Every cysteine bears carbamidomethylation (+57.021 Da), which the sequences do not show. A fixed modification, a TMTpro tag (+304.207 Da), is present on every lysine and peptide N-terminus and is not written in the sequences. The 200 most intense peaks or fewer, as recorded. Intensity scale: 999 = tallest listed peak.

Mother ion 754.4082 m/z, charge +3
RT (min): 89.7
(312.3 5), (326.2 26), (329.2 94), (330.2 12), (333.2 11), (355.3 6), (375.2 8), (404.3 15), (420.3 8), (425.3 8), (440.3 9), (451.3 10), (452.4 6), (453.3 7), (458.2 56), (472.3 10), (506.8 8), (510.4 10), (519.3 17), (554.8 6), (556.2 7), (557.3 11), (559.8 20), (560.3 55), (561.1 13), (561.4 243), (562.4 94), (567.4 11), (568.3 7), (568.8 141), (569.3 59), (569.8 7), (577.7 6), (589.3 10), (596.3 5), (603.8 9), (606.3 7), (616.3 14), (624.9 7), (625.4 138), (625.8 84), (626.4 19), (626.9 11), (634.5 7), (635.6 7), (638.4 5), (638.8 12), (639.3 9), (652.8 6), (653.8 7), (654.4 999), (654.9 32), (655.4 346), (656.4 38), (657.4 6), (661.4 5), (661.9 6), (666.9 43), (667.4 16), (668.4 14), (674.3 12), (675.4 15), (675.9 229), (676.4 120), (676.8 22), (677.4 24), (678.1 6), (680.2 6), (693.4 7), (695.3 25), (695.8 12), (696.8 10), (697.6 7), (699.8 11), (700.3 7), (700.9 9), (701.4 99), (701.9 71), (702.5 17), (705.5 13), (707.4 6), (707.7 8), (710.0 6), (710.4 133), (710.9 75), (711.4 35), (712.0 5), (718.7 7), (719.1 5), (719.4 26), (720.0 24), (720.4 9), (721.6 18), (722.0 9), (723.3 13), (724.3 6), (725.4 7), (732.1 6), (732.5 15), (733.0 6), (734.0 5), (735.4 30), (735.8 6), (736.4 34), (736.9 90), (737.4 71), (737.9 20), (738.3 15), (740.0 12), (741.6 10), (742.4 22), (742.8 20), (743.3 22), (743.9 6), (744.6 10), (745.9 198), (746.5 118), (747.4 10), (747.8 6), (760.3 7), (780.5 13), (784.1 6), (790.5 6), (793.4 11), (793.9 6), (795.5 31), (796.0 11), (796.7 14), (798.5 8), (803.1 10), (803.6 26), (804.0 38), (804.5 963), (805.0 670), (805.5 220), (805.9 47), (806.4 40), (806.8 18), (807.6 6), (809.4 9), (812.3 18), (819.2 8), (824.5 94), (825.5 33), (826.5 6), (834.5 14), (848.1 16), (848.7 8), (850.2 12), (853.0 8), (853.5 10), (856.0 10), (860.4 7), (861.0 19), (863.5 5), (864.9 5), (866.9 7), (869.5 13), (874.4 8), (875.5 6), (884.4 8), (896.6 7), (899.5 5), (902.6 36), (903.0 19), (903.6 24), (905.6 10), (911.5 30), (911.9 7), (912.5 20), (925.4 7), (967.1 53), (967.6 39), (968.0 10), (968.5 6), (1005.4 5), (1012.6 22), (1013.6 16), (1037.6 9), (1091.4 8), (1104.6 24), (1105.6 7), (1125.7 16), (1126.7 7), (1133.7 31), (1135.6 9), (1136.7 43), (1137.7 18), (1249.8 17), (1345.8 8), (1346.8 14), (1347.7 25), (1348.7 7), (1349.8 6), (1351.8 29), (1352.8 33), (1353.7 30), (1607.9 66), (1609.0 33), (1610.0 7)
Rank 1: FDTGSGPAVLTSAVPVEPGR
Assignment confidence: 0.99
Elemental formula: C94[13C]7H162N24[15N]2O32
Backbone bonds with an ion: 7 of 19
Protein match: Agrin (AGRN, A0A1D5QLN8)
Position in protein: 1433-1452
Fragment matches: 329.2 y3, 458.2 y4, 568.8 b9^2, 625.4 b10^2, 654.4 y6, 666.9 b11-H2O^2, 675.9 b11^2, 710.4 b12-H2O^2, 719.4 b12^2, 735.4 y7-H2O, 736.4 y7-NH3, 745.9 b13-H2O^2, 804.5 b14^2, 824.5 y8, 825.5 y8 M+1, 902.6 b16^2, 911.5 y9, 967.1 b17^2, 1012.6 y10, 1013.6 y10 M+1, 1136.7 b9, 1137.7 b9 M+1, 1607.9 b14, 1609.0 b14 M+1

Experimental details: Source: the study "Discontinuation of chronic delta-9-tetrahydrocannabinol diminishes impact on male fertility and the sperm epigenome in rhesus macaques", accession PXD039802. Source organism: Macaca mulatta. Experimental condition: run type: fraction series; material: seminal fluid; mixed conditions: pre-THC, moderate THC, heavy THC and post-discontinuation samples plus pooled reference. Proteolytic enzyme: trypsin. Instrument for these spectra: Orbitrap Fusion. The fragment scans are low resolution (about ±0.5 m/z).